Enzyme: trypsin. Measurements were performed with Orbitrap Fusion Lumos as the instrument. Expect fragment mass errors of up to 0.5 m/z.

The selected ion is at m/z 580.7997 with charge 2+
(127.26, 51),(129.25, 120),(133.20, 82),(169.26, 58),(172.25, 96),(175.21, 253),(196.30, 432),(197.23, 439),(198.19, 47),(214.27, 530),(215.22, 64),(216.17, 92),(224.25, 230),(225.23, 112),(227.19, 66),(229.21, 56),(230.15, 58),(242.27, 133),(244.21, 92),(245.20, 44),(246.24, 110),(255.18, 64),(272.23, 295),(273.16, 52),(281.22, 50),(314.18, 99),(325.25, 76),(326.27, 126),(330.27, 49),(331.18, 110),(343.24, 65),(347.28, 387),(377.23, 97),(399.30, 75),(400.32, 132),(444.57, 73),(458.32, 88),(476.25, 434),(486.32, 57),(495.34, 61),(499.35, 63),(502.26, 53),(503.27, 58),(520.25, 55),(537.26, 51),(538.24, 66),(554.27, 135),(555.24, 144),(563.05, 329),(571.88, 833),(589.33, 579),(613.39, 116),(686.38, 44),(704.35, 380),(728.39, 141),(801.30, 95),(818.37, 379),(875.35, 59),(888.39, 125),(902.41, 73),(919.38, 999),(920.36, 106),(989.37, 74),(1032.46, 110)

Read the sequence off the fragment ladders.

Taking the precursor at m/z 580.7997 with its charge of 2+, we get a neutral mass of 1159.585 Da.

y fragments, read from the C-terminus, starting with one water and one proton (19.018):
y1 175.21: +156.19 = R
y2 246.24: +71.03 = A
y3 347.28: +101.04 = T
y4 476.25: +128.97 = E
y5 589.33: +113.08 = L/I
y6 704.35: +115.02 = D
y7 818.37: +114.02 = N
y8 919.38: +101.01 = T
y9 1032.46: +113.08 = L/I
Delta (MH+ - last y): 128.13 = K/Q

b series read N-terminus first; origin at a proton (1.007):
b2 242.27: +241.26 = a gap consistent with K/Q + L/I
b3 343.24: +100.97 = T

With a calculated mass of 1159.583 Da, QLTNDLETAR is the matched peptide. These steps cannot tell L from I or K from Q.

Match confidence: 99%
Peak identities: 175.21: y1 | 246.24: y2 | 347.28: y3 | 476.25: y4 | 589.33: y5 | 704.35: y6 | 818.37: y7 | 919.38: y8 | 1032.46: y9 | 242.27: b2 | 343.24: b3 | 229.21: y2-17 | 330.27: y3-17 | 458.32: y4-18 | 686.38: y6-18 | 801.30: y7-17 | 902.41: y8-17 | 224.25: b2-18 | 325.25: b3-18 | 326.27: b3-17 | 554.27: b5-18 | 555.24: b5-17 | 214.27: a2 | 571.88: precursor-18^2+ | 920.36: y8 isotope